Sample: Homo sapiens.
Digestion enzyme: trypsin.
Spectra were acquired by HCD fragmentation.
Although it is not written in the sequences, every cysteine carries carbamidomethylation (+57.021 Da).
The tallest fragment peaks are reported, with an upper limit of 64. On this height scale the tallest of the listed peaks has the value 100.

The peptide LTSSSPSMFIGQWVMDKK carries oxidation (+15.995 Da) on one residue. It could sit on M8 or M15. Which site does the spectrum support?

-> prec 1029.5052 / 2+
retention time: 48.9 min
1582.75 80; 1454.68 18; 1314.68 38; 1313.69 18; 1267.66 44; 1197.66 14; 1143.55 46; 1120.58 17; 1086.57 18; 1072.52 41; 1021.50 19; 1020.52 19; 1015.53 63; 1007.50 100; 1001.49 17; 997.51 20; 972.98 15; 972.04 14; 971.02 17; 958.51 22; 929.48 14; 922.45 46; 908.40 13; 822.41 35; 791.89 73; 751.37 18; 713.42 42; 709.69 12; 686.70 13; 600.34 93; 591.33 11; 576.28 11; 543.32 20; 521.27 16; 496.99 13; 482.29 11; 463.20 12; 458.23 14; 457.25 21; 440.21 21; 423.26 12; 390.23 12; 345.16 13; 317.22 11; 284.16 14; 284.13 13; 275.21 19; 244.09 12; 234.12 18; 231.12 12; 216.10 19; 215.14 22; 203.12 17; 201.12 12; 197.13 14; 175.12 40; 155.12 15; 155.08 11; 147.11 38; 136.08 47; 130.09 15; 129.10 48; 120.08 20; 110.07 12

The modification resides on M15; written in full, LTSSSPSMFIGQWVM[+15.9949]DKK. y6 at 822.41, y8 at 1007.50 and y10 at 1267.66 will fit M15 but will not fit M8.

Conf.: 98%
Ions assigned:
120.08,imm F
129.10,y1-H2O
130.09,y1-NH3
147.11,y1
197.13,b2-H2O
215.14,b2
275.21,y2
284.16,b3-H2O
390.23,y3
458.23,b5-H2O
463.20,internal PSMF
791.89,y13^2
822.41,y6
922.45,y16^2
972.98,y17^2
997.51,p-CH4SO^2
1007.50,y8
1020.52,p-H2O^2
1120.58,y9
1267.66,y10
1582.75,y13